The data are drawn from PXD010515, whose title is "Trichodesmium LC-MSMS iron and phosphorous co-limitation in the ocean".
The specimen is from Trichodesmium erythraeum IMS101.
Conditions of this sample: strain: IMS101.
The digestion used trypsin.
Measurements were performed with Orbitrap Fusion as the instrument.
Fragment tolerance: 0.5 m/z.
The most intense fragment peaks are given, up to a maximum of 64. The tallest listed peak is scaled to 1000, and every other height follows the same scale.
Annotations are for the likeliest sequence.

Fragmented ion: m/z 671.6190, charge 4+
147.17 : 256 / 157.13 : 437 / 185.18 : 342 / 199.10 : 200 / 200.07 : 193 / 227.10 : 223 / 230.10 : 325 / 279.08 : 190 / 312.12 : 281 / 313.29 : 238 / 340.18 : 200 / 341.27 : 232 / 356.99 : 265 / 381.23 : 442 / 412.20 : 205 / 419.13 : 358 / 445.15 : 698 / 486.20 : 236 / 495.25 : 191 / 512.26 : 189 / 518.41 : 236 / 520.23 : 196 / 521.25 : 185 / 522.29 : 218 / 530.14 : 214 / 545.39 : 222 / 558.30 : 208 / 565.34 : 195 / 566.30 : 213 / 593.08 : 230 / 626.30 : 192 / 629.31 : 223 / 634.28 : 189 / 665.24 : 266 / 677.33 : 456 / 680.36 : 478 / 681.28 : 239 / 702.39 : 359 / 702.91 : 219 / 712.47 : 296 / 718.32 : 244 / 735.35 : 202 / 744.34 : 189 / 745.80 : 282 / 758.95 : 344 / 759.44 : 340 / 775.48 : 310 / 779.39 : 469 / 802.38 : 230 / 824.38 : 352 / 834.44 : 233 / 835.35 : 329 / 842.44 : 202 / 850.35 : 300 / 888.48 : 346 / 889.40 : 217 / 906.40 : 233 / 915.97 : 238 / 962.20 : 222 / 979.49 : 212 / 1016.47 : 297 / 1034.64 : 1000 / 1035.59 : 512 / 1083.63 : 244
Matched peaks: y1 +K 147.17, y6 712.47, y6 2+ 356.99, y9 +PPK 1034.64, y12 2+ +LQK 702.39, y13 2+ +I 758.95, y14 2+ +M 824.38, y17 2+ +GAF 962.20, b2 +TQ 230.10, b6-NH3 744.34, y9 M+1 1035.59
Candidates:
* TQC(+57.02)EELGAFMILQKPPKPLEIIK: 0.99
Chemical formula: C122H203N29O34S2
Calculated monoisotopic mass: 2682.4489 Da
Error: -0.7 ppm
Share of listed intensity explained: 23%
Backbone bonds with an ion: 8 of 22
Protein: Response regulator receiver protein (Tery_4223, Q10X00)
Location: 89-111
Protein's organism: Trichodesmium erythraeum
Precursor neutral mass: 2682.447 Da
Stretches of unproven order: T1-Q2, C3-L6, G7-F9, L12-K14, P15-K17, P18-I22